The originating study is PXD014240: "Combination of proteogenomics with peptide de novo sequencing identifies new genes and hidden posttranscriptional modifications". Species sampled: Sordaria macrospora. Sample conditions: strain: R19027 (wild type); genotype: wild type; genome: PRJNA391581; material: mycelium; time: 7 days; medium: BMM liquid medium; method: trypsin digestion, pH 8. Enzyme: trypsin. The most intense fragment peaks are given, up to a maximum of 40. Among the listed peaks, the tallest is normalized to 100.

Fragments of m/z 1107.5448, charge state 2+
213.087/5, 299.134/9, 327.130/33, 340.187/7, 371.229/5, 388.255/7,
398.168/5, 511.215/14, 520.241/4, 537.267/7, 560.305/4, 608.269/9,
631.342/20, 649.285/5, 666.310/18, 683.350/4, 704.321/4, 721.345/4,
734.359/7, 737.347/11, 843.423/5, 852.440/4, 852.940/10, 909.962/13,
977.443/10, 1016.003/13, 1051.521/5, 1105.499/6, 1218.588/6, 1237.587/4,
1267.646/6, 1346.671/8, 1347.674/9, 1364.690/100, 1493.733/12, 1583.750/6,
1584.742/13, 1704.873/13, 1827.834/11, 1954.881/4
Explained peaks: 388.255 [y3+]; 560.305 [y5+]; 631.342 [y6+]; 843.423 [y8+]; 1267.646 [y12+]; 1364.690 [y13+]; 1493.733 [y14+]; 852.440 [y16++]; 511.215 [b5+]; 608.269 [b6+]; 721.345 [b7+]; 1583.750 [b15+]; 1954.881 [b19+]; 371.229 [y3-NH3+]; 1346.671 [y13-H2O+]; 1347.674 [y13-NH3+]; 704.321 [b7-NH3+]; 213.087 [int PD]; 327.130 [int PDN]; 340.187 [int PIE]; 398.168 [int APDN]; 537.267 [int PDNPI]; 666.310 [int PDNPIE]
Rank 1: (+42.01)-AAPDNPIEPPGRNPDAGDQLK
Confidence: near certain, 99%
Molecular formula: C94H148N28O34
Calculated monoisotopic mass: 2213.0713 Da
Precursor error: +1.7 ppm
Explained intensity: 67%
Cleavages seen: 10 of 20
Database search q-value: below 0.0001
Protein's organism: Sordaria macrospora
Precursor neutral mass: 2213.075 Da